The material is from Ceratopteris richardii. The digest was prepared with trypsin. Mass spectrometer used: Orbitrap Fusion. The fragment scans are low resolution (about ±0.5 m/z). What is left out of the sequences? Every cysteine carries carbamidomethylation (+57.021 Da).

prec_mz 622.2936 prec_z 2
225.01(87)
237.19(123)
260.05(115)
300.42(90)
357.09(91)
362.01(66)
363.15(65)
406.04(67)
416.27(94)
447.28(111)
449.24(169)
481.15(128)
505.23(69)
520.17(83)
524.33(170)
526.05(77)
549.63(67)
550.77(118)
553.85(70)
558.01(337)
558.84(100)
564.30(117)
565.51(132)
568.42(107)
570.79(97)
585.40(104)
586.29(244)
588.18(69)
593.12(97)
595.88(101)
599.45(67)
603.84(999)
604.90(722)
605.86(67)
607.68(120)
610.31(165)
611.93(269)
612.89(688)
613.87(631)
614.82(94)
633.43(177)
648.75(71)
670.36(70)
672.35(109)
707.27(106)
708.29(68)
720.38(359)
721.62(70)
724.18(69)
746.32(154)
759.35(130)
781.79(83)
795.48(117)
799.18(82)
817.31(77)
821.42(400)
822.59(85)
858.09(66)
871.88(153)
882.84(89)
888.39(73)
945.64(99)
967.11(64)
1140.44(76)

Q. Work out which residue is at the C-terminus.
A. Lysine (K)

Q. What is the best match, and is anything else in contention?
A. SGDYTSLASTGGK
Conf.: near certain
Other candidates: -

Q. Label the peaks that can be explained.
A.
260.05: b3
449.24: y5
520.17: y6
524.33: b5
612.89: precursor-H2O²⁺
633.43: y7
720.38: y8
724.18: b7
795.48: b8
821.42: y9
822.59: y9 isotope

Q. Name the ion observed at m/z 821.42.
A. That's y9 at m/z 821.42, in other words the last 9 residues (TSLASTGGK), charge 1+.

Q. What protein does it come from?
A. Uncharacterized protein (KP509_04G096200, A0A8T2UYA2), residues 146 to 158.

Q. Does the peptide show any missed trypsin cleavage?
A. Zero missed sites.

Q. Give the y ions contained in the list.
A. y5, y6, y7, y8 and y9.